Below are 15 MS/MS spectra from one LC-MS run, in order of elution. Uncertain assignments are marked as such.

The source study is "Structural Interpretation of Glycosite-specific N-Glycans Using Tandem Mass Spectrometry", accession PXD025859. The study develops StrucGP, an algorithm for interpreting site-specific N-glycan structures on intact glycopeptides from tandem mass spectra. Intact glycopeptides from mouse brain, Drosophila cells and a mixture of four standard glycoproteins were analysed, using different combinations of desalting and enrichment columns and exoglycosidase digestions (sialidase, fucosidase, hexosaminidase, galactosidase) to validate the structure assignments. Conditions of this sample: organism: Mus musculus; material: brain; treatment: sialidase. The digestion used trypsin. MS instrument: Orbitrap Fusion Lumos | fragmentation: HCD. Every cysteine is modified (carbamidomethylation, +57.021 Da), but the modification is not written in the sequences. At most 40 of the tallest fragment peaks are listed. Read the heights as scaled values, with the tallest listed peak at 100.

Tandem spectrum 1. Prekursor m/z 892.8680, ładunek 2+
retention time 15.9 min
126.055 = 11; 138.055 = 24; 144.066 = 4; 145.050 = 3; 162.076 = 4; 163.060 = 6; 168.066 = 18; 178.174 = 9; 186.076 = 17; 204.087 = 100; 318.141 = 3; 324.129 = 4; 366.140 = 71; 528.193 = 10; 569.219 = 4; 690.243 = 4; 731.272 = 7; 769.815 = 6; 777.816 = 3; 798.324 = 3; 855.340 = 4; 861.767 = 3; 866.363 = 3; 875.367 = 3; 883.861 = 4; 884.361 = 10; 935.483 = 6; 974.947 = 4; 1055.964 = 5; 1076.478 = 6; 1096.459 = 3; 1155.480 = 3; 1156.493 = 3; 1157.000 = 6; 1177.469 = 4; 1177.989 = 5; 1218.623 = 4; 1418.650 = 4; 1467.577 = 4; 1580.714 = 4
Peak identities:
y5+ 318.141
y14+ 875.367
y21++ 777.816
b18+ 1467.577
b19++ +A 769.815
b20++ +G 798.324
b22++ +GG 855.340
b14-H2O+ 1177.469
p-H2O++ 883.861
Likeliest peptide: TENAGDQHGGGGGGGSGAAGGGG (fairly confident, 85%)
Modified residues: none; Theoretical neutral mass: 1783.7106 Da; Protein match: Heterogeneous nuclear ribonucleoprotein L (Hnrnpl, Q8R081)

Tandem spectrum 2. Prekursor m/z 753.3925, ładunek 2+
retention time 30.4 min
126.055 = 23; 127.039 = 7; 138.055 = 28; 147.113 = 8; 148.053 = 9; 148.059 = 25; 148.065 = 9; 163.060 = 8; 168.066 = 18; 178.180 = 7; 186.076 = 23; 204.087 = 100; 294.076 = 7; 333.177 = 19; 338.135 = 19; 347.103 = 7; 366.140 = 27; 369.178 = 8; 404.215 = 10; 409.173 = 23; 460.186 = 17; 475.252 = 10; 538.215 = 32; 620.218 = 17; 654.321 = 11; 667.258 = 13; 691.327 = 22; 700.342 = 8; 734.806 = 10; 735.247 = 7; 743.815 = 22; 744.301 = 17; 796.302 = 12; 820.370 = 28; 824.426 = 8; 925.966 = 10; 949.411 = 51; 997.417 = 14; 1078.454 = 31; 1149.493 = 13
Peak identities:
y1+ +K 147.113
y4+ +GAE 404.215
y12++ 654.321
Likeliest peptide: VVSSIEQ[Deamidated]KTEGAEK (tentative, 50%)

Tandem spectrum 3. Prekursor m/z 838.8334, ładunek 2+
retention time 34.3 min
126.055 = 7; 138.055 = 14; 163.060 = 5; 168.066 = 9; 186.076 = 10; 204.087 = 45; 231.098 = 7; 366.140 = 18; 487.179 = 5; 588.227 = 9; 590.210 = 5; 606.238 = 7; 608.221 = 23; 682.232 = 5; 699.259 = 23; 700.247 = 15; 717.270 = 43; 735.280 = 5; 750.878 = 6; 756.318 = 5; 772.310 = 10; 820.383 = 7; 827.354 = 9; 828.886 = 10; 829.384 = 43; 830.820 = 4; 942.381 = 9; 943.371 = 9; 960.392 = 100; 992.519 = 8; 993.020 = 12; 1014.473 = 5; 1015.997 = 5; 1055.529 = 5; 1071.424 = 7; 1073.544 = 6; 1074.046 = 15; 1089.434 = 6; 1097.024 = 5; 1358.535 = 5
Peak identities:
y6+ 606.238
y7+ +E 735.280
y10+ +PGA 960.392
y11+ +E 1089.434
b4+ 487.179
b5+ +T 588.227
b6+ +E 717.270
b9+ +PGA 942.381
b10+ +E 1071.424
b13+ +SAE 1358.535
y10-NH3+ 943.371
b6-H2O+ 699.259
b6-NH3+ 700.247
int TE 231.098
Likeliest peptide: NEENTEPGAESAENAD (fairly confident, 90%)
Modified residues: none; Theoretical neutral mass: 1675.6445 Da

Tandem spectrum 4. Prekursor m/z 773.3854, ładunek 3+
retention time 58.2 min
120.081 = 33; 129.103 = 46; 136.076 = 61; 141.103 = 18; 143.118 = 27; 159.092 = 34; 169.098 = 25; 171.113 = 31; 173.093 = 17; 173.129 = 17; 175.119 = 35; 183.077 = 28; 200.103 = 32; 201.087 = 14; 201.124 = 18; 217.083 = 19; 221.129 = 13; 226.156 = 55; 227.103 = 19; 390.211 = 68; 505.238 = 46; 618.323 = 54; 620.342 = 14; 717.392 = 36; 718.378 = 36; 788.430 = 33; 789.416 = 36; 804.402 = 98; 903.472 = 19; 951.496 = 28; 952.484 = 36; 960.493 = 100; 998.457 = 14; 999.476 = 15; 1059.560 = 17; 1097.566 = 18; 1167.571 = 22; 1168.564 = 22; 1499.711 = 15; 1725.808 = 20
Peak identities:
y1+ +R 175.119
y6+ 718.378
y7+ +A 789.416
y8+ +Y 952.484
y10+ +SE 1168.564
y13+ +PSF 1499.711
y15+ +PE 1725.808
b2+ +AQ 200.103
b2-NH3+ 183.077
b19-NH3++ 999.476
int PAPKPE 620.342
immonium F 120.081
immonium Y 136.076
Likeliest peptide: AQPAPKPEPSFSEYASVQ[Deamidated]VQ[Deamidated]R (leaning, 80%)

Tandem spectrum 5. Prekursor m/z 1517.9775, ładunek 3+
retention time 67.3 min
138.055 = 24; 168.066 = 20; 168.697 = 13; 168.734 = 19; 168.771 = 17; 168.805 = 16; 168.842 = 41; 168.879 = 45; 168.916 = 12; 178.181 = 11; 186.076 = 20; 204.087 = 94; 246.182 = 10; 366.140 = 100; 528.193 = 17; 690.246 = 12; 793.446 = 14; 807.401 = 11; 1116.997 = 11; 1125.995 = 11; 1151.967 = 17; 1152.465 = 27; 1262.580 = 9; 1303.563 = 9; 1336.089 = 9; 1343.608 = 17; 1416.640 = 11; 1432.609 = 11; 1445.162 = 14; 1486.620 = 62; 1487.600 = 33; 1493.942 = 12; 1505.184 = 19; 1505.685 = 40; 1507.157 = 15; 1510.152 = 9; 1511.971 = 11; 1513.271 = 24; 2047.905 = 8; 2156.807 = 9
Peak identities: none
Likeliest peptide: none found

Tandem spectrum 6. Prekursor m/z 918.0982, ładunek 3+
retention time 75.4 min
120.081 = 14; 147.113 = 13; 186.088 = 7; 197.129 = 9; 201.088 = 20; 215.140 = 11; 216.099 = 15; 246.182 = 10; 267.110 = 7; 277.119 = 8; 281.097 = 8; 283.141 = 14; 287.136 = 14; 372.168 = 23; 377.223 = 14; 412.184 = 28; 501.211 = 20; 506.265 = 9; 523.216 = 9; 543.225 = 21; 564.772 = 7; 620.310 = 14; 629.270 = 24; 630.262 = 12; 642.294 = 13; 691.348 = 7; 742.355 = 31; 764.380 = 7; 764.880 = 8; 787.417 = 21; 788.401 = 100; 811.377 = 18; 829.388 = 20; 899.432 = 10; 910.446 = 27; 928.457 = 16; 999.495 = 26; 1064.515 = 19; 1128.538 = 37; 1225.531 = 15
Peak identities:
y1+ +K 147.113
y2+ +V 246.182
y3+ +M 377.223
y4+ +Q[Deamidated] 506.265
y5+ +N 620.310
y6+ +A 691.348
y7+ +P 788.401
y9+ +FE 1064.515
b3+ +AYH 372.168
b4+ +E 501.211
b5+ +Q 629.270
b6+ +L 742.355
b7+ +S 829.388
b8+ +V 928.457
b9+ +A 999.495
b10+ +E 1128.538
b10++ 564.772
b14++ 764.380
y8-H2O+ 899.432
b7-H2O+ 811.377
b8-H2O+ 910.446
int NA 186.088
int IT-H2O 197.129
int AE 201.088
int IT 215.140
int TN 216.099
int HE 267.110
int FE 277.119
int PAN 283.141
int TNA 287.136
int EPAN 412.184
int PANQ[Deamidated]M 543.225
int PANQ[Deamidated]MV 642.294
immonium F 120.081
b14++ M+1 764.880
Likeliest peptide: AYHEQLSVAEITNACFEPANQ[Deamidated]MVK at M+1 (leaning, 65%) or AYHEQLSVAEITN[Deamidated]ACFEPANQ[Deamidated]MVK (doubtful, 20%)
A deamidated peptide is hard to tell from a heavier isotope of the unmodified one.

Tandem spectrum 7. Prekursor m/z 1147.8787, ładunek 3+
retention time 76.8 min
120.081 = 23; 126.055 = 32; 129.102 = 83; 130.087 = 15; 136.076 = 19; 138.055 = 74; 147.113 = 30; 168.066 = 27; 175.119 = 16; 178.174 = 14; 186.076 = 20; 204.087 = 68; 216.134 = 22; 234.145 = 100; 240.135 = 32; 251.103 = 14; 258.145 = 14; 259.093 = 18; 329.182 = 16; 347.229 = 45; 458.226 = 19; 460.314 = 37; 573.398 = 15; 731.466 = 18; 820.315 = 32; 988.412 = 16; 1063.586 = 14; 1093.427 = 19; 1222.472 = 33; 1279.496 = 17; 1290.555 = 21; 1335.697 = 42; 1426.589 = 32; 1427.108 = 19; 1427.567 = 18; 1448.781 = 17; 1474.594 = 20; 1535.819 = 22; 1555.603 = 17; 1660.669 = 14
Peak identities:
y1+ +K 147.113
y2+ +S 234.145
y3+ +I 347.229
y4+ +L 460.314
y5+ +L 573.398
y7+ +GT 731.466
y11+ 1063.586
y15+ 1335.697
y16+ +L 1448.781
y17+ +S 1535.819
b2+ +KE 258.145
b3+ +A 329.182
b4+ +E 458.226
b7+ +SCD 820.315
b9+ +CL 1093.427
b10+ +Q[Deamidated] 1222.472
b11+ +G 1279.496
b13+ +FQ[Deamidated] 1555.603
b25++ 1290.555
y1-H2O+ 129.102
y1-NH3+ 130.087
y2-H2O+ 216.134
b2-H2O+ 240.135
b17-H2O++ 988.412
immonium F 120.081
Likeliest peptide: KEAESCDCLQ[Deamidated]GFQ[Deamidated]LTHSLGGGTGSGMGTLLISK (tentative, 45%) or KEAESCDCLQ[Deamidated]GFQ[Deamidated]LTHSLGGGTGSGMGTLLLSK (tentative, 45%) or KEAESCDCLQ[Deamidated]GFQLTHSLGGGTGSGMGTLLISK at M+1 (doubtful, 10%)

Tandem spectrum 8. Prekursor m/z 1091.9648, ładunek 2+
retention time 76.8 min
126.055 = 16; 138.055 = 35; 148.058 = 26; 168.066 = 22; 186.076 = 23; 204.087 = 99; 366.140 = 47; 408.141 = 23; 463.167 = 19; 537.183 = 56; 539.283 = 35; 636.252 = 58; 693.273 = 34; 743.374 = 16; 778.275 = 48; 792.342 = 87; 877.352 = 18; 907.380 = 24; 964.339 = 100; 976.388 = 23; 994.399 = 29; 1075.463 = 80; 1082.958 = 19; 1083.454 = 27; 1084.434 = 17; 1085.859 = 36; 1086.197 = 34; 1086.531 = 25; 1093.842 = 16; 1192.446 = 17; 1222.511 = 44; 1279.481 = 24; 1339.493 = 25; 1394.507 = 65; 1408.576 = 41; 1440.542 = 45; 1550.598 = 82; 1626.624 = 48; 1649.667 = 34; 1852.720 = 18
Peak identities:
y8+ 877.352
y12+ 1339.493
y13+ +T 1440.542
y14+ +W 1626.624
b6+ 743.374
b5-H2O+ 539.283
p-H2O++ 1082.958
p-NH3++ 1083.454
Likeliest peptide: DNLTLWTSDMQ[Deamidated]GDGEEQN[Deamidated]K (doubtful, 30%) or DNLTLWTSDMQ[Deamidated]GDGEEQ[Deamidated]NK (doubtful, 30%)
The peaks do not settle the modification site.

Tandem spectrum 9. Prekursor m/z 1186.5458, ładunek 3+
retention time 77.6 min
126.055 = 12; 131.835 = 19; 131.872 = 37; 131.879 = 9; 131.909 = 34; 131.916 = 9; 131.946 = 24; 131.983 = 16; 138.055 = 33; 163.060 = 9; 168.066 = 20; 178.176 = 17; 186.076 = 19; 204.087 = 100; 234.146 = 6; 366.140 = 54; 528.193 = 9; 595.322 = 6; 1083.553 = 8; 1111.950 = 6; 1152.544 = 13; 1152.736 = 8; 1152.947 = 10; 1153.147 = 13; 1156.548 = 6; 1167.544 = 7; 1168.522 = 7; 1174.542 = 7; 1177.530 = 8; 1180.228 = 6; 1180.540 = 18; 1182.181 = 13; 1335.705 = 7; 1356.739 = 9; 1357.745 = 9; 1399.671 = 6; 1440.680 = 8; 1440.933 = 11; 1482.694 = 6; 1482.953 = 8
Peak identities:
y2+ +SK 234.146
y15+ 1335.705
b18++ 1111.950
y28-NH3++ 1440.680
p-H2O+++ 1180.540
Likeliest peptide: KECENCDCLQ[Deamidated]GFQ[Deamidated]LTHSLGGGTGSGMGTLLISK (doubtful, 10%) or KECEN[Deamidated]CDCLQ[Deamidated]GFQLTHSLGGGTGSGMGTLLISK (doubtful, 5%) or KECEN[Deamidated]CDCLQGFQ[Deamidated]LTHSLGGGTGSGMGTLLISK (doubtful, 5%) or KECEN[Deamidated]CDCLQGFQLTHSLGGGTGSGMGTLLISK at M+1 (doubtful, 5%)

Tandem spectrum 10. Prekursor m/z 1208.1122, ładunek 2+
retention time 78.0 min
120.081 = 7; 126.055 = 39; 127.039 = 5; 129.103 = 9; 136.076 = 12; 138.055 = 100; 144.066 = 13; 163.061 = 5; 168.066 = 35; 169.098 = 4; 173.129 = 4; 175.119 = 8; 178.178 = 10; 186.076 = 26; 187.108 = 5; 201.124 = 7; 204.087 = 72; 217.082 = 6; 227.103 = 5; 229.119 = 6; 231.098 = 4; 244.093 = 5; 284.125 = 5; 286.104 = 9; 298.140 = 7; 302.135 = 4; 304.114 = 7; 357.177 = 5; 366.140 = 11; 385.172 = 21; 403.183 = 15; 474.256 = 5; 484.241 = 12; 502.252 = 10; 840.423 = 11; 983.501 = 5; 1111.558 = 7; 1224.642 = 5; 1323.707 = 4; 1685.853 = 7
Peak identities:
y7+ 840.423
y15+ 1685.853
b2+ +VS 187.108
b3+ +D 302.135
b4+ +T 403.183
b5+ +V 502.252
y2-NH3+ 217.082
b2-H2O+ 169.098
b3-H2O+ 284.125
b4-H2O+ 385.172
b5-H2O+ 484.241
a5+ 474.256
int SDT-H2O 286.104
int SDT 304.114
immonium Y 136.076
Likeliest peptide: VSDTVVEPYNATLSVHQLVENT (fairly confident, 90%)
Modified residues: none; Theoretical neutral mass: 2414.1965 Da

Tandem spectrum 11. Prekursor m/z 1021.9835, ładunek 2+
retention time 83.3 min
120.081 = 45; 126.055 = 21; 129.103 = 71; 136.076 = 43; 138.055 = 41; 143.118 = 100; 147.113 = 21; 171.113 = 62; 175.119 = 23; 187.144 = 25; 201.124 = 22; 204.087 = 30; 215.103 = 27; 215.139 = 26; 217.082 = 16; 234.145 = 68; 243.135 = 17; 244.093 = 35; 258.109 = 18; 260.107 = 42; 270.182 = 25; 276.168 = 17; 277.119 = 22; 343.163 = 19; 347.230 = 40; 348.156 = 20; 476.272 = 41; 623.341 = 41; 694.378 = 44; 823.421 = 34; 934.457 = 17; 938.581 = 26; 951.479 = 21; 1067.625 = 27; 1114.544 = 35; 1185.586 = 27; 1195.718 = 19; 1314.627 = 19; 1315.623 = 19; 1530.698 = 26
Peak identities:
y1+ +K 147.113
y2+ +S 234.145
y3+ +I 347.230
y4+ +E 476.272
y5+ +F 623.341
y6+ +A 694.378
y7+ +E 823.421
y8+ +Q 951.479
y9+ +Y 1114.544
y10+ +A 1185.586
y11+ +Q[Deamidated] 1314.627
y13+ +SQ[Deamidated] 1530.698
b2+ +GI 171.113
b3+ +V 270.182
y1-H2O+ 129.103
y8-NH3+ 934.457
a2+ 143.118
int IS 201.124
int VD 215.103
int EI-CO 215.139
int SQ[Deamidated] 217.082
int EI 243.135
int DQ 244.093
int QE 258.109
int FE 277.119
int VDQ 343.163
int EAF 348.156
immonium F 120.081
immonium Y 136.076
y11+ M+1 1315.623
Likeliest peptide: GIVDQSQ[Deamidated]Q[Deamidated]AYQEAFEISK (fairly confident, 90%) or GIVDQ[Deamidated]SQQ[Deamidated]AYQEAFEISK (doubtful, 5%)
The peaks do not settle the modification site.
Modified residues: deamidation on Q7 and deamidation on Q8; Theoretical neutral mass: 2041.9480 Da

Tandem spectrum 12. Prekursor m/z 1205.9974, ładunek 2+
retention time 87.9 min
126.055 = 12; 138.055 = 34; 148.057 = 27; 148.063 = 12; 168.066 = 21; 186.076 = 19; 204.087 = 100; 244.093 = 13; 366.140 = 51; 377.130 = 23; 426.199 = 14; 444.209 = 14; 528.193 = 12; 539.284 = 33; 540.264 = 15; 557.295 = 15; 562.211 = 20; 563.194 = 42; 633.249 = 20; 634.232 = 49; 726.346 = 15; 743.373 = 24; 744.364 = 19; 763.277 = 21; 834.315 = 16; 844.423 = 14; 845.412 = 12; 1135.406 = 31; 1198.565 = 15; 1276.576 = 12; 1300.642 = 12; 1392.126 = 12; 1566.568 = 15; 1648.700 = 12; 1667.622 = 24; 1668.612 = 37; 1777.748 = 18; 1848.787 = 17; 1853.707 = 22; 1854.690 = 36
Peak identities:
y4+ 377.130
y6+ +GE 563.194
y7+ +A 634.232
y8+ +E 763.277
y9+ +A 834.315
y12+ +GDE 1135.406
y17+ 1668.612
y18+ +W 1854.690
b4+ 444.209
b5+ +L 557.295
b6+ +W 743.373
b7+ +T 844.423
b11+ 1276.576
b15+ 1648.700
b16+ +E 1777.748
b17+ +A 1848.787
b4-H2O+ 426.199
b5-H2O+ 539.284
b5-NH3+ 540.264
b6-NH3+ 726.346
int GEG 244.093
Likeliest peptide: DNLTLWTSDTQ[Deamidated]GDEAEAGEGGEN[Deamidated] (leaning, 70%) or DNLTLWTSDTQGDEAEAGEGGEN[Deamidated] at M+1 (doubtful, 10%)
A deamidated peptide is hard to tell from a heavier isotope of the unmodified one.

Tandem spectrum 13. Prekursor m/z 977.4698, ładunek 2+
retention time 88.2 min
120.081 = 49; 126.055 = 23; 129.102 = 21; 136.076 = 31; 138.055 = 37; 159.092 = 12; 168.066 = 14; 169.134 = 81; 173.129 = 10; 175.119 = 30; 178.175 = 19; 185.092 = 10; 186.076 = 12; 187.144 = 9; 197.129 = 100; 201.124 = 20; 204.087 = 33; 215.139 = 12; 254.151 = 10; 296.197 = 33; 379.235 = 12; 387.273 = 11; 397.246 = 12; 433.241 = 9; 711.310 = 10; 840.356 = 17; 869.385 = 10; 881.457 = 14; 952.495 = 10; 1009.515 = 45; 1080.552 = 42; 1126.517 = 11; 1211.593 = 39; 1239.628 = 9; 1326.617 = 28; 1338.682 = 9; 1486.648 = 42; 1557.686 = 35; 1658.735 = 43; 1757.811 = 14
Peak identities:
y1+ +R 175.119
y3+ +LV 387.273
y7+ 881.457
y8+ +A 952.495
y9+ +G 1009.515
y10+ +A 1080.552
y11+ +M 1211.593
y12+ +D 1326.617
y13+ +C 1486.648
y14+ +A 1557.686
y15+ +T 1658.735
y16+ +V 1757.811
b2+ +PV 197.129
b3+ +V 296.197
b4+ +T 397.246
b4-H2O+ 379.235
a2+ 169.134
int VT-CO 173.129
int VT 201.124
immonium Y 136.076
Likeliest peptide: PVVTACDMAGAAMYELVR (confident, 99%)
Modified residues: only the fixed ones; Theoretical neutral mass: 1952.9158 Da

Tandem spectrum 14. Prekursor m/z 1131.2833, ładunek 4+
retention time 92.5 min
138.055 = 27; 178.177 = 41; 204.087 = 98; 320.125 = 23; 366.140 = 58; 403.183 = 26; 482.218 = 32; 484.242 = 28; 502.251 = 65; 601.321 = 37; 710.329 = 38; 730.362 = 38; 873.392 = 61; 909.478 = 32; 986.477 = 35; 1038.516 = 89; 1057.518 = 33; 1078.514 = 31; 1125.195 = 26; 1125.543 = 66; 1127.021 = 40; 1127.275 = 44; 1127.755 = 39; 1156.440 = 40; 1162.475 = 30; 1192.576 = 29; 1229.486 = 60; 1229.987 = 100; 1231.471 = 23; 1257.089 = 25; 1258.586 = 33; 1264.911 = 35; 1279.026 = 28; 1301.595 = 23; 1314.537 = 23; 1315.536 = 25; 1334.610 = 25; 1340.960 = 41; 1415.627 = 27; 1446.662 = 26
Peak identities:
y3+ +CFR 482.218
y5+ +DI 710.329
y6+ +Y 873.392
y7+ +L 986.477
y8+ +A 1057.518
y11+ +DNE 1415.627
b4+ 403.183
b5+ +V 502.251
b6+ +V 601.321
b7+ +E 730.362
b5-H2O+ 484.242
Likeliest peptide: VSDTVVEPYN[Deamidated]ATLSVHQLVENTDETYSIDNEALYDICFR at M+1 (tentative, 45%) or VSDTVVEPYNATLSVHQ[Deamidated]LVENTDETYSIDNEALYDICFR at M+1 (doubtful, 30%)

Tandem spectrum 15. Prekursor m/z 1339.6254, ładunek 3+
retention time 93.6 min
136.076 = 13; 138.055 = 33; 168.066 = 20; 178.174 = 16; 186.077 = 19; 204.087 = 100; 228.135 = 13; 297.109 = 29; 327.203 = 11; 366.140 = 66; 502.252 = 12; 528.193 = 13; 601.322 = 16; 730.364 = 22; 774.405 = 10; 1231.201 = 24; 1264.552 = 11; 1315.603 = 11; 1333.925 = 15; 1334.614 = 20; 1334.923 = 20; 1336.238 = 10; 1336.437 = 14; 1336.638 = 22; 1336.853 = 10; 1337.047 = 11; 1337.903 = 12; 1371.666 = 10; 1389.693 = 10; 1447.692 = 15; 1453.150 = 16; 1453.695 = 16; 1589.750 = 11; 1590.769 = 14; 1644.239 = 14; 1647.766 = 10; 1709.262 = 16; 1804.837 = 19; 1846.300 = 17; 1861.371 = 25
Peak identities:
y2+ +YD 297.109
y28++ 1644.239
b5+ 502.252
b6+ +V 601.322
b7+ +E 730.364
b13+ 1389.693
b25++ 1371.666
b28++ +YCI 1589.750
immonium Y 136.076
Likeliest peptide: VSDTVVEPYNATLSVHQLVENTDETYCIDNEALYD (tentative, 60%)